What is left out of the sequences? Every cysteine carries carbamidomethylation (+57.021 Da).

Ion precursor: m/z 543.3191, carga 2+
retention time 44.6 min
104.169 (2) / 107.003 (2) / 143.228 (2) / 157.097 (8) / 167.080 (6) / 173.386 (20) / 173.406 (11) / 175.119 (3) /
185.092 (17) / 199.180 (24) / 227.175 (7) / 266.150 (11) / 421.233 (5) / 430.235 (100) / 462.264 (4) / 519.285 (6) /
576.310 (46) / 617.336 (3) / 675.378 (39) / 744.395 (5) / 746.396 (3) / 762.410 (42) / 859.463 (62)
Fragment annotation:
175.119: y1
462.264: y4
519.285: y5
576.310: y6
675.378: y7
762.410: y8
859.463: y9
430.235: y9(2+)
227.175: b2
744.395: y8-H2O
421.233: y9-H2O(2+)
199.180: a2
157.097: int(VG)
167.080: int(PS-H2O)
185.092: int(PS)
Proposed sequence: LIPSVGGSSIR
Certainty: very strong, 99%
Modified residues: none
Theoretical neutral mass: 1084.6241 Da
Error: -0.4 ppm
Intensity explained: 87%
From protein: YGGT family protein (FEAC_15650, A0A0D8FU24)
Location: 57-67
Measured neutral mass: 1084.624 Da

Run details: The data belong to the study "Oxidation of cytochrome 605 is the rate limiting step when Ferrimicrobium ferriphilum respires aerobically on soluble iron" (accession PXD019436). This one is from Ferrimicrobium acidiphilum DSM 19497. Experimental condition: run type: fraction series; strain: DSM 19497; material: cells; fraction: basic reverse phase fraction 12. The enzyme used for digestion was trypsin. The peptide ions were fragmented by HCD; the mass spectrometer was Orbitrap Fusion.